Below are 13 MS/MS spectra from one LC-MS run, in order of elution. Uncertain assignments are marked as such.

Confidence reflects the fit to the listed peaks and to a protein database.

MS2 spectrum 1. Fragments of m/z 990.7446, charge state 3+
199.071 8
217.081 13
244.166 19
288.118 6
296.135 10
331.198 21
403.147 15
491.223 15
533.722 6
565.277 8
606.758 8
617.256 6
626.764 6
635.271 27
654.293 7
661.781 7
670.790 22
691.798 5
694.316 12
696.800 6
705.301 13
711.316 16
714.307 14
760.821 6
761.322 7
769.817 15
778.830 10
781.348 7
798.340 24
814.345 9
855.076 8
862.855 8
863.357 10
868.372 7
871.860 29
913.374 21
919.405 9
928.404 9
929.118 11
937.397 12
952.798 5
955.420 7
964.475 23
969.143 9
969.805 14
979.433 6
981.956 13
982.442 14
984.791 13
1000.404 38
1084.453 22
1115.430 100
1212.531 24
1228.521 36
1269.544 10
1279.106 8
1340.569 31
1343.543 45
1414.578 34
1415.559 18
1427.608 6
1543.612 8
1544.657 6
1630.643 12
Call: ASHPTAESSSEQGASEADIDSDSGYC[Carbamidomethyl]SPK (0.99)
Precursor error: +0.5 ppm
Explained intensity: 79%
Identified fragments:
  1115.43 y10
  1343.54 y12
  1000.40 y9
  1228.52 y11
  1414.58 y13
  1340.57 b14
  871.86 b18(2+)
  635.27 b13(2+)
  798.34 y7
  1084.45 b11
  670.79 b14(2+)
  331.20 y3
  913.37 y8
  244.17 y2
  711.32 y6
  491.22 y4
  403.15 internal-SEAD
  769.82 b16-H2O(2+)
  714.31 b15(2+)
  705.30 b15-H2O(2+)
  217.08 internal-ES
  937.40 b10-H2O
  694.32 b7
  1630.64 y15
  1269.54 b13
  778.83 b16(2+)
  296.14 b3
  863.36 b18-NH3(2+)
  814.35 b17(2+)
  928.40 b19(2+)
  919.41 b19-H2O(2+)
  606.76 b12(2+)
  565.28 b6
  1543.61 y14
  862.86 b18-H2O(2+)
  199.07 internal-ES-H2O
  654.29 y5
  661.78 b14-H2O(2+)
  781.35 b8
  955.42 b10
  868.37 b9
  626.76 b13-NH3(2+)
  288.12 internal-AES
  1427.61 b15
  533.72 b11-H2O(2+)

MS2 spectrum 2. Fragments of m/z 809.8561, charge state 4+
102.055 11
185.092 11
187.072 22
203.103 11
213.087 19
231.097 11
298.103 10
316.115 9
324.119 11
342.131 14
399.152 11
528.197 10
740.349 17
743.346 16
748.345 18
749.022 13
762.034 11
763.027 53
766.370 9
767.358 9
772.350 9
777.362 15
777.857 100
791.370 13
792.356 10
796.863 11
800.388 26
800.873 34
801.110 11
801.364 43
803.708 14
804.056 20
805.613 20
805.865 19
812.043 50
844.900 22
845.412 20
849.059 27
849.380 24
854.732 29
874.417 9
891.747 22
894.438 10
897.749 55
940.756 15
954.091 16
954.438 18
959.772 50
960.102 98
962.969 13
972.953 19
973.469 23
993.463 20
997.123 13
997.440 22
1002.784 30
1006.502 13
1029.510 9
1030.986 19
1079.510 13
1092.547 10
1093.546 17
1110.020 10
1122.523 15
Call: ETEGEEQSQYMHVGSC[Carbamidomethyl]QHLSSSAEELRK (0.90)
Precursor error: -6.0 ppm
Explained intensity: 43%
Identified fragments:
  960.10 y25(3+) isotope
  897.75 y23(3+)
  812.04 y21(3+)
  959.77 y25(3+)
  1002.78 y26(3+)
  854.73 y22(3+)
  844.90 y15(2+)
  805.61 parent-NH3(4+)
  805.87 parent-NH3(4+) isotope
  213.09 b2-H2O
  954.44 y17-NH3(2+)
  740.35 y19(3+)
  940.76 y24(3+)
  342.13 b3-H2O
  962.97 y17(2+)
  1006.50 y9
  231.10 b2
  102.06 a1
  399.15 b4-H2O
  203.10 a2
  1110.02 y19(2+)
  298.10 internal-EGE-H2O
  528.20 b5-H2O
  894.44 y16(2+)
  316.12 internal-EGE

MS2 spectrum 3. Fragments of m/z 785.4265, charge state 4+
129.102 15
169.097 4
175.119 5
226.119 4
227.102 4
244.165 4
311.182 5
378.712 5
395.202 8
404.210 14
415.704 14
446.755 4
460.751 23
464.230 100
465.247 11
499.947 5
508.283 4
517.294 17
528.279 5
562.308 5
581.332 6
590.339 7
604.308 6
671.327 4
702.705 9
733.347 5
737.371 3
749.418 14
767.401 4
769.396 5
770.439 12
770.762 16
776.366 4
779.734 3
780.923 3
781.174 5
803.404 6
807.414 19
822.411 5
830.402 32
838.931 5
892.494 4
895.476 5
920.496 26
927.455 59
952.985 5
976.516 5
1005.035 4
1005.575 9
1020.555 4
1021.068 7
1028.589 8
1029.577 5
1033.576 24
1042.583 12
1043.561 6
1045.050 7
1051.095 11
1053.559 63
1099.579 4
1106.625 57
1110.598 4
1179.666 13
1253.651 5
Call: GPRPGSPSALLPGPGRPPPPPTKPPETEAQR (0.90)
Precursor error: +1.1 ppm
Explained intensity: 74%
Identified fragments:
  464.23 y8(2+)
  1053.56 y20(2+)
  927.46 y8
  1106.63 b23(2+)
  830.40 y7
  920.50 b10
  1033.58 b11
  460.75 b10(2+)
  807.41 b9
  517.29 b11(2+)
  415.70 y7(2+)
  404.21 b9(2+)
  749.42 b16(2+)
  1042.58 b22(2+)
  770.44 b24(3+)
  702.71 y20(3+)
  395.20 b9-H2O(2+)
  1045.05 y20-NH3(2+)
  604.31 y5
  499.95 b16(3+)
  733.35 y6
  175.12 y1
  781.17 parent-NH3(4+)
  1253.65 y11
  528.28 y9(2+)
  562.31 internal-PGPGRP
  311.18 b3
  976.52 y18(2+)
  227.10 internal-PE
  1005.04 y19(2+)
  508.28 b11-H2O(2+)
  780.92 parent-H2O(4+)

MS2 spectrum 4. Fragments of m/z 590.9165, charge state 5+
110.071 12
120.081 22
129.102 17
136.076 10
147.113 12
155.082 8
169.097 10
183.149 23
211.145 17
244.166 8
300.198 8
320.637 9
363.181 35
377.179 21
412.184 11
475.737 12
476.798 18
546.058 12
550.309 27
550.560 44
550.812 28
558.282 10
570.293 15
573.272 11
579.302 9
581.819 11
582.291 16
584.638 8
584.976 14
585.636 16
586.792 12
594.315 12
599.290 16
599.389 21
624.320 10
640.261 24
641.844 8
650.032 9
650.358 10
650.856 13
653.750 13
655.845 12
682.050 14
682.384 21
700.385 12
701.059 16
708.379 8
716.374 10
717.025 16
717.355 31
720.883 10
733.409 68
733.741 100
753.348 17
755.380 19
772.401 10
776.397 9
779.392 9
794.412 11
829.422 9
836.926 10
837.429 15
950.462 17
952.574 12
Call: FSHHMIPGPPGPHTTGIPHPAIVTPQVK (0.60)
Identified fragments:
  733.74 y22(3+) isotope
  733.41 y22(3+)
  640.26 b5
  120.08 immonium F
  377.18 b6(2+)
  682.38 y20(3+) isotope
  476.80 y9(2+)
  753.35 b6
  129.10 y1-H2O
  701.06 y21(3+)
  682.05 y20(3+)
  147.11 y1
  952.57 y9
  110.07 immonium H
  320.64 b5(2+)

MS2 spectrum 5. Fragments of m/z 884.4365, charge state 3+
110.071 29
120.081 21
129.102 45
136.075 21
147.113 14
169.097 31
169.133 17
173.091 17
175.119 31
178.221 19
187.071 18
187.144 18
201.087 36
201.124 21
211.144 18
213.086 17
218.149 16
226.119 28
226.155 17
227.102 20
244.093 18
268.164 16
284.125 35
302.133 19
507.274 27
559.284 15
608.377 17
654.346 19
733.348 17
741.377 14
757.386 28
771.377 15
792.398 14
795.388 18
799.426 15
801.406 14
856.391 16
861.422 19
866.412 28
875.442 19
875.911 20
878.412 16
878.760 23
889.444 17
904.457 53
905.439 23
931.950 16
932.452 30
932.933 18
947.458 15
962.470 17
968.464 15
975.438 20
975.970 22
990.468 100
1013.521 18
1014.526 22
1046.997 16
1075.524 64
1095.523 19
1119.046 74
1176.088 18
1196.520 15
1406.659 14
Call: AETLSGLGDSGAAGAAALSSASSETGTRR (0.90)
Precursor error: +3.1 ppm
Explained intensity: 35%
Identified fragments:
  990.47 y22(2+)
  1119.05 y25(2+)
  1075.52 y24(2+)
  904.46 y20(2+)
  201.09 b2
  284.13 b3-H2O
  175.12 y1
  878.76 parent-NH3(3+)
  875.44 y8-H2O
  302.13 b3
  654.35 b7-H2O
  173.09 a2
  1047.00 y23(2+)
  947.46 y9-NH3

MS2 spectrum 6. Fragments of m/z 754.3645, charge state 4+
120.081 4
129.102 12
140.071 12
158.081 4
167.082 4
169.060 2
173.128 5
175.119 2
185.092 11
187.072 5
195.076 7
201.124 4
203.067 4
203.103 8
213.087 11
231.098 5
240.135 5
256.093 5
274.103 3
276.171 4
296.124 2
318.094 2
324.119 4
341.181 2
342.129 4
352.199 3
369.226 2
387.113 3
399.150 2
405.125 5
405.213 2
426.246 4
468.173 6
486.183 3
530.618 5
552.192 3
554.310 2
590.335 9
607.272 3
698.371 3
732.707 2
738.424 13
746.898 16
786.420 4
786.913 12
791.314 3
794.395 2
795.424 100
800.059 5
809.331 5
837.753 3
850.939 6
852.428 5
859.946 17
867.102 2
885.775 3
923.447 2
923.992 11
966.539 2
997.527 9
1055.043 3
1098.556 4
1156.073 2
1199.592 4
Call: ETEGSLSDSDFKEPPSEGRLDALQGPPR (0.99)
Precursor error: +0.8 ppm
Explained intensity: 80%
Identified fragments:
  795.42 y15(2+)
  859.95 y16(2+)
  746.90 y14(2+)
  738.42 y7
  786.91 y15-NH3(2+)
  213.09 b2-H2O
  185.09 internal-PS
  923.99 y17(2+)
  997.53 y18(2+)
  590.34 y11(2+)
  203.10 a2
  850.94 y16-H2O(2+)
  187.07 internal-EG
  405.13 internal-SDSD
  256.09 internal-EGS-H2O
  800.06 y22(3+)
  173.13 internal-SL-CO
  231.10 b2
  530.62 y15(3+)
  203.07 internal-SD
  1199.59 y22(2+)
  786.42 y15-H2O(2+)
  276.17 internal-FK
  426.25 y4
  1098.56 y20(2+)
  342.13 b3-H2O
  167.08 internal-PS-H2O
  120.08 immonium F
  201.12 internal-SL
  698.37 y13(2+)
  885.78 y25(3+)
  837.75 y23(3+)
  1055.04 y19(2+)
  274.10 internal-EGS
  486.18 b5-H2O
  352.20 y3-NH3
  318.09 internal-DSD
  169.06 internal-EG-H2O
  405.21 internal-FKE
  1156.07 y21(2+)
  732.71 y20(3+)
  399.15 b4-H2O
  175.12 y1
  966.54 y9
  554.31 y5
  369.23 y3

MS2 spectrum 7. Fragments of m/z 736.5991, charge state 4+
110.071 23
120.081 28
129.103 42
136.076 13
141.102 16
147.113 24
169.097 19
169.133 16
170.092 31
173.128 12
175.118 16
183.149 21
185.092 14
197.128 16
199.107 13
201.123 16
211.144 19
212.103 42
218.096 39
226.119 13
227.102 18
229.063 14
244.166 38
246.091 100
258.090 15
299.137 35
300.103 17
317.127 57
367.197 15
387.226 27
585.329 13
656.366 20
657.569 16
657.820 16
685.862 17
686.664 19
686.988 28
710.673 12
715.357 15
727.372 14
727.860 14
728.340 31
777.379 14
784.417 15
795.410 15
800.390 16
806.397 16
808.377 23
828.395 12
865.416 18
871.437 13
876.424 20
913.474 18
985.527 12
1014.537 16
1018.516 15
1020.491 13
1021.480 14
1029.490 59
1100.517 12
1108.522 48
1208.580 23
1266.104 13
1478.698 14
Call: NMAPNSLSAPTMLHNSSGDFSQAHSTLK (0.90)
Precursor error: +0.7 ppm
Explained intensity: 59%
Identified fragments:
  246.09 b2
  1029.49 y19(2+)
  317.13 b3
  1108.52 y21(2+)
  129.10 y1-H2O
  212.10 internal-PN
  218.10 a2
  299.14 internal-PNS
  728.34 b7
  120.08 immonium F
  147.11 y1
  1208.58 y23(2+)
  808.38 y15(2+)
  110.07 immonium H
  876.42 y25(3+)
  656.37 y6
  686.66 y19(3+)
  169.10 internal-AP
  300.10 b3-NH3
  657.57 y25(4+)
  201.12 internal-SL
  657.82 y25(4+) isotope
  141.10 internal-AP-CO
  1018.52 y9
  229.06 b2-NH3
  1478.70 y14
  585.33 y5
  1020.49 y19-H2O(2+)
  199.11 internal-PT
  173.13 internal-SL-CO

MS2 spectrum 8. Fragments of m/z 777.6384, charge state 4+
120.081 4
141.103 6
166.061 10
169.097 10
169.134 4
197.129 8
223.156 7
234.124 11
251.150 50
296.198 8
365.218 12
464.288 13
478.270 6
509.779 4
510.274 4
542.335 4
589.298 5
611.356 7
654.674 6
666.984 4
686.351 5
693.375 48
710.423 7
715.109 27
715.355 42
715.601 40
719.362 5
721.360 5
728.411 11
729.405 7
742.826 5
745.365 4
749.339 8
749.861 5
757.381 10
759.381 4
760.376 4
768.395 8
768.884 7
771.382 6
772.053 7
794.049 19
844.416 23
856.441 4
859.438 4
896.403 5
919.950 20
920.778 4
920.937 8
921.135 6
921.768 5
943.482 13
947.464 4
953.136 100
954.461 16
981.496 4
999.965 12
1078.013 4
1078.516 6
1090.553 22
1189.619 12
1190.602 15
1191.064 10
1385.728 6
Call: LHPPSPVPQGVC[Carbamidomethyl]PAHREPLAAFC[Carbamidomethyl]GDELR (0.90)
Precursor error: +0.5 ppm
Explained intensity: 36%
Identified fragments:
  953.14 y26(3+)
  251.15 b2
  919.95 y16(2+)
  794.05 y21(3+)
  999.97 y17(2+)
  728.41 b7
  749.34 y6
  223.16 a2
  478.27 internal-PPSPV
  1078.52 y19(2+) isotope
  719.36 b14(2+)
  896.40 y7
  589.30 y5
  920.78 y25(3+)
  666.98 y17(3+)
  1078.01 y19(2+)
  120.08 immonium F
  859.44 b24(3+)

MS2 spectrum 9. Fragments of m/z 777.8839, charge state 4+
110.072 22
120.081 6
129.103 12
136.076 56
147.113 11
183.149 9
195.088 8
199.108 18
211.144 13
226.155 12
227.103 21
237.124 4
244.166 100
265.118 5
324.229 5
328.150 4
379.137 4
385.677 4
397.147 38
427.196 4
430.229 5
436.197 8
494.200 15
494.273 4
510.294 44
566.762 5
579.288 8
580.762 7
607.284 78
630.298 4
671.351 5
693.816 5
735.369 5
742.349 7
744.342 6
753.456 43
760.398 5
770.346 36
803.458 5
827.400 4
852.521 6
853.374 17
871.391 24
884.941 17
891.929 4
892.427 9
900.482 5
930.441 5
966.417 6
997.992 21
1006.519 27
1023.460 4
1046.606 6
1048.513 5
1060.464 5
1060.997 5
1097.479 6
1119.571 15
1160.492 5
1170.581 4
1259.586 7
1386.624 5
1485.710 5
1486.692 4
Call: HGSDPLYTPEPDTC[Carbamidomethyl]HELLGHVPLLADPK (0.99)
Precursor error: +1.4 ppm
Explained intensity: 82%
Identified fragments:
  244.17 y2
  607.28 b6
  136.08 immonium Y
  510.29 internal-PLLAD
  753.46 y7
  397.15 b4
  770.35 b7
  1006.52 y18(2+)
  871.39 b8
  110.07 immonium H
  227.10 internal-PE
  199.11 internal-TP
  853.37 b8-H2O
  494.20 b5
  1119.57 y20(2+)
  211.14 internal-PL
  129.10 y1-H2O
  226.16 y2-H2O
  147.11 y1
  183.15 internal-PL-CO
  195.09 b2
  436.20 b8(2+)
  579.29 a6
  742.35 a7
  1046.61 y10
  966.42 b17-H2O(2+)
  852.52 y8
  1097.48 b10
  324.23 internal-PLL
  1060.46 b19(2+)
  430.23 y4
  671.35 y18(3+)
  900.48 y16(2+)
  265.12 internal-YT
  385.68 b7(2+)
  328.15 internal-TPE
  237.12 internal-YT-CO
  427.20 b8-H2O(2+)
  379.14 b4-H2O

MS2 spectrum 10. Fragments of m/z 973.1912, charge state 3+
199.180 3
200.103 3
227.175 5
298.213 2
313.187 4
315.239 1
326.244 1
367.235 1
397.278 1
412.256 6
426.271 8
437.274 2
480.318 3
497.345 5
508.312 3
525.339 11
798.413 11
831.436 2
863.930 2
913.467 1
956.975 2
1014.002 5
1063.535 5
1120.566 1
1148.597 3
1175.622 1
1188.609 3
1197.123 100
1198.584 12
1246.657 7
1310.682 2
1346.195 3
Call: LLAQVPGLVNSVTASPEASC[Carbamidomethyl]LPSRTPPR (0.90)
Precursor error: +0.9 ppm
Explained intensity: 83%
Identified fragments:
  1197.12 y23(2+)
  525.34 b5
  426.27 b4
  1246.66 y24(2+)
  412.26 internal-LAQV
  1014.00 y19(2+)
  1063.54 y20(2+)
  497.35 a5
  227.18 b2
  313.19 internal-LAQ
  1188.61 y23-NH3(2+)
  200.10 internal-AQ
  1148.60 y22(2+)
  508.31 b5-NH3
  1346.20 y26(2+)
  199.18 a2
  1310.68 y25(2+)
  298.21 b3
  863.93 y16(2+)
  956.98 y18(2+)
  913.47 y17(2+)
  367.24 internal-VPGL

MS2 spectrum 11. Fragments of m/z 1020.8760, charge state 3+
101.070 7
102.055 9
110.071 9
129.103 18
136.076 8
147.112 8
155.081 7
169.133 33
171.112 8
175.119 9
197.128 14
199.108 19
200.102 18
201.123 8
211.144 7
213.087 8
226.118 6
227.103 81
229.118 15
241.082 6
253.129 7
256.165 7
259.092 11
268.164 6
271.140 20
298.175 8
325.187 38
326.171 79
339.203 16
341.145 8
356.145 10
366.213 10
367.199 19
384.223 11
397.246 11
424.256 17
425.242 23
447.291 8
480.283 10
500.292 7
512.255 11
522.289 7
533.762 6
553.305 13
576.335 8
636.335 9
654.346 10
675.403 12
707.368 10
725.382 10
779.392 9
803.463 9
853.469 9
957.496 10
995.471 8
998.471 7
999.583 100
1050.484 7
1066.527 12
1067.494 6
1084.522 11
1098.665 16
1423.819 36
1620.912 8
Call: QAALLGNEDTAVEEPVPEVVPVQVETAKK (0.90)
Precursor error: +1.1 ppm
Explained intensity: 59%
Identified fragments:
  999.58 y9
  326.17 internal-EPV
  325.19 internal-PVQ
  1423.82 y13
  425.24 internal-VPEV
  271.14 b3
  367.20 b4-NH3
  129.10 y1-H2O
  200.10 b2
  424.26 internal-VPVQ
  1098.67 y10
  675.40 y6
  1066.53 b11-H2O
  384.22 b4
  1084.52 b11
  654.35 internal-PVQVET
  480.28 b5-NH3
  356.15 internal-EEP
  366.21 b4-H2O
  803.46 y7
  102.06 immonium E
  779.39 b8-H2O
  995.47 b10-H2O
  447.29 y4
  147.11 y1
  576.34 y5
  500.29 y9(2+)
  522.29 internal-PVPEV
  101.07 a1
  256.17 internal-AAL
  253.13 b3-H2O
  1067.49 b11-NH3

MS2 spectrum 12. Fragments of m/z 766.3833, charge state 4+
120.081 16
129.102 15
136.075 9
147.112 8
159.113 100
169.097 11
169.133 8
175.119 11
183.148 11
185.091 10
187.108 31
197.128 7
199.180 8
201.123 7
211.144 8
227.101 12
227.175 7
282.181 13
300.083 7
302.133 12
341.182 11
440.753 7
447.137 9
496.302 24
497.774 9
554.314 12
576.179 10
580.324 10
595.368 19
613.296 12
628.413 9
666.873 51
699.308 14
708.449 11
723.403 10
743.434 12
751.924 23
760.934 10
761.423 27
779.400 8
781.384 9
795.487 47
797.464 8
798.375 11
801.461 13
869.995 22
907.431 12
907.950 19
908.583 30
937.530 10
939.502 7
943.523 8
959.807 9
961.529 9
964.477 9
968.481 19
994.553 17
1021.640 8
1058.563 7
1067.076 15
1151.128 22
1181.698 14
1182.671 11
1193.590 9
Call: SVDSDEEPAPDKQGSPELC[Carbamidomethyl]LLSLVHLAR (0.90)
Precursor error: +0.5 ppm
Explained intensity: 49%
Identified fragments:
  159.11 a2
  795.49 y7
  187.11 b2
  908.58 y8
  496.30 y4
  751.92 y13-H2O(2+)
  1151.13 y21(2+)
  595.37 y5
  1067.08 y19(2+)
  1181.70 y10
  613.30 internal-PDKQGS
  227.10 internal-EP
  302.13 b3
  169.10 b2-H2O
  175.12 y1
  341.18 internal-PDK
  708.45 y6
  760.93 y13(2+)
  185.09 internal-SP
  447.14 internal-DSDE
  1021.64 y9
  199.18 internal-LL-CO
  227.18 internal-LL
  1058.56 y19-NH3(2+)
  201.12 internal-LS

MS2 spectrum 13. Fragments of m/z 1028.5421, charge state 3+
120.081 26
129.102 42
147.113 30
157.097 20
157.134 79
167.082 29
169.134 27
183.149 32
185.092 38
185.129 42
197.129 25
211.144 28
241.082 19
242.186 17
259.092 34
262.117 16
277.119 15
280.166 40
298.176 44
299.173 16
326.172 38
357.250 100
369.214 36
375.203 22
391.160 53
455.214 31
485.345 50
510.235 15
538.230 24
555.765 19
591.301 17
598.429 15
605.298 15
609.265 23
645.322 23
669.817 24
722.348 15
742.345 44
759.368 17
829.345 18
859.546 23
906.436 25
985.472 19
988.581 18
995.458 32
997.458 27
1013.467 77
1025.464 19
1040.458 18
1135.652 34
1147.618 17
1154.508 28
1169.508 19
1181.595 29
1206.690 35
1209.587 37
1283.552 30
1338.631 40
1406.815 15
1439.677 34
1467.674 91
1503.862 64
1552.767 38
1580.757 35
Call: ALNGDDRPSSPVEELPSLAFENFLKPIK (0.99)
Precursor error: +2.3 ppm
Explained intensity: 86%
Identified fragments:
  357.25 y3
  1467.67 b14
  157.13 a2
  1013.47 b10
  1503.86 y13
  391.16 internal-FEN
  485.35 y4
  298.18 internal-LPS
  742.35 b7
  129.10 y1-H2O
  185.13 b2
  280.17 internal-LPS-H2O
  1338.63 b13
  185.09 internal-PS
  1552.77 a15
  326.17 internal-PVE
  1209.59 b12
  369.21 internal-PSLA
  1206.69 y10
  1580.76 b15
  259.09 internal-EE
  1439.68 a14
  1135.65 y9
  995.46 b10-H2O
  183.15 internal-LP-CO
  455.21 internal-PVEE
  147.11 y1
  167.08 internal-PS-H2O
  1181.60 a12
  211.14 internal-LP
  169.13 internal-PV-CO
  120.08 immonium F
  197.13 internal-PV
  669.82 b13(2+)
  538.23 internal-FENF
  645.32 internal-PSLAFE
  859.55 y7
  375.20 internal-NFL
  157.10 internal-PS-CO
  241.08 internal-EE-H2O
  555.77 b11(2+)
  985.47 a10
  988.58 y8
  242.19 y2-H2O
  299.17 b3
  262.12 internal-NF
  1406.82 y12
  598.43 y5
  277.12 internal-FE
  605.30 b12(2+)

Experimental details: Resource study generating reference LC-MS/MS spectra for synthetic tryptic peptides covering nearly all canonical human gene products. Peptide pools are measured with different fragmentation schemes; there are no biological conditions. Note that fragmentation was by HCD. Material: synthetic peptides.